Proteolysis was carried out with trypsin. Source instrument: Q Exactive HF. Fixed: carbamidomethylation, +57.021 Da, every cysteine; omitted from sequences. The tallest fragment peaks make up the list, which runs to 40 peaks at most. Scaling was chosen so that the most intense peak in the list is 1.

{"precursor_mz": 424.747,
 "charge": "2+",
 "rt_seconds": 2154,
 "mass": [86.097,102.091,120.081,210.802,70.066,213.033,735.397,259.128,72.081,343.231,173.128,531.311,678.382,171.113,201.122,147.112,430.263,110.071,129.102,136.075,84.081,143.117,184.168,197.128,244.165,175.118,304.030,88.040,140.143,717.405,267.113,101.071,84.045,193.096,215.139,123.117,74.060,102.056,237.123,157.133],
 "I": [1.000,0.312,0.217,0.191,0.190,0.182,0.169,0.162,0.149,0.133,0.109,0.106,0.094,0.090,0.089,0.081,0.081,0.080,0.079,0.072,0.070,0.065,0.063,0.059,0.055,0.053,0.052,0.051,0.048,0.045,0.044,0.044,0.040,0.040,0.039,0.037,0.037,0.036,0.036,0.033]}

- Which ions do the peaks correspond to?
  147.11: y1
343.23: y3
430.26: y4
531.31: y5
678.38: y6
735.40: y7
171.11: b2
129.10: y1-H2O
717.41: y7-H2O
143.12: a2
197.13: int(PV)
70.07: P immonium
72.08: V immonium
74.06: T immonium
84.08: K-NH3 immonium
86.10: L/I immonium
120.08: F immonium

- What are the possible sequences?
  LGFTSPVK [high]